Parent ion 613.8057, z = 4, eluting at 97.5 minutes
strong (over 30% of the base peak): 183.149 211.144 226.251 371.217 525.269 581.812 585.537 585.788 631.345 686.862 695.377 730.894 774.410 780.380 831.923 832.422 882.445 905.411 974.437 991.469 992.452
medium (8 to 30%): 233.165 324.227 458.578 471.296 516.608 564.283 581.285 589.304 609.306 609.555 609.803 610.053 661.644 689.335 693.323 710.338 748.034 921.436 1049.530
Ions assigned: 564.283 (y4+), 693.323 (y5+), 921.436 (y7+), 1049.530 (y8+), 525.269 (y8++), 581.812 (y9++), 631.345 (y10++), 695.377 (y11++), 730.894 (y12++), 774.410 (y13++), 516.608 (y13+++), 831.923 (y14++), 882.445 (y15++), 211.144 (b2+), 324.227 (b3+), 471.296 (b4+), 686.862 (y11-NH3++), 183.149 (a2+), 609.306 (parent-NH3++++), 609.555 (parent-NH3++++ isotope), 609.803 (parent-NH3++++ 2nd isotope), 610.053 (parent-NH3++++ 3rd isotope), 832.422 (y14++ isotope)
Candidate: LPLFGC[+57.0215]TDSAQVLKEVEEC[+57.0215]KK isolated at M+1 [25%]

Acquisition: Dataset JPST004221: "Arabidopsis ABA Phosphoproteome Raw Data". The sample is from Arabidopsis thaliana. The sample: strain: Col-0; genotype: wild type; material: shoot; treatment: abscisic acid (ABA); dose: 50 µM; time: 90 min; extract: phosphopeptide enrichment (HAMMOC). Protease for the digest: trypsin. MS instrument: Q Exactive | fragmentation: HCD.